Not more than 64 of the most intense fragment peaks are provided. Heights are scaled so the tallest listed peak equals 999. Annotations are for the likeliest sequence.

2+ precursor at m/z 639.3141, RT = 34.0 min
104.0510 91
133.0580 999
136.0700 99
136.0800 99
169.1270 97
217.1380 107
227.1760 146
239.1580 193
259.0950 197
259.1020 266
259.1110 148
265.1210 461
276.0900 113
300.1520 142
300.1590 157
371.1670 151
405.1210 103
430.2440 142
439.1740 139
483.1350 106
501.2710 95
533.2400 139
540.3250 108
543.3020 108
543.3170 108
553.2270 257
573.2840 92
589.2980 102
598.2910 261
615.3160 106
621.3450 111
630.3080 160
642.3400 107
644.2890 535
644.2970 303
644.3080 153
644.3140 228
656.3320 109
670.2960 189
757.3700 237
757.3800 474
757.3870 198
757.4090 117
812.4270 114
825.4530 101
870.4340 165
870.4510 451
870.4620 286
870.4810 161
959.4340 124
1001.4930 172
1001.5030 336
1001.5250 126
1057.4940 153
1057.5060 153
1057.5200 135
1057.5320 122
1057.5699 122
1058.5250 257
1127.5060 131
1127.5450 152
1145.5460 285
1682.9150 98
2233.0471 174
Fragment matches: 133.0580 [y1 +N]; 757.3870 [b8]; 870.4810 [b9 +L]; 1001.5030 [b10 +M]; 1058.5250 [b11 +G]; 1145.5460 [b12 +S]; 259.1020 [y3-H2O]; 1127.5450 [b12-H2O]; 630.3080 [p-H2O++]; 104.0510 [immonium M]
Interpretation: LPVGGFADLMGSN (prob. 0.90)
Chemical formula: C56H88N14O18S
Monoisotopic mass: 1276.6122 Da
Mass error: +1.2 ppm
Intensity explained: 24%
Bonds covered: 5 of 12
Protein match: E3 ubiquitin-protein ligase Itchy homolog (ITCH, Q96J02)
Observed mass: 1276.614 Da
Residues the ladder does not order: L1-D8

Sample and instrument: Sampled organism(s): Homo sapiens. Conditions of this sample: run type: fraction series; strain: IHW09061; material: HLA-homozygous B lymphoblastoid cells; medium: RPMI with 15% fetal bovine serum and sodium pyruvate; extract: HLA-DQ-bound peptides (SPVL3 antibody affinity eluate); fraction: RP-HPLC fraction 24. No protease was used to prepare these peptides. Data acquired on TripleTOF 5600.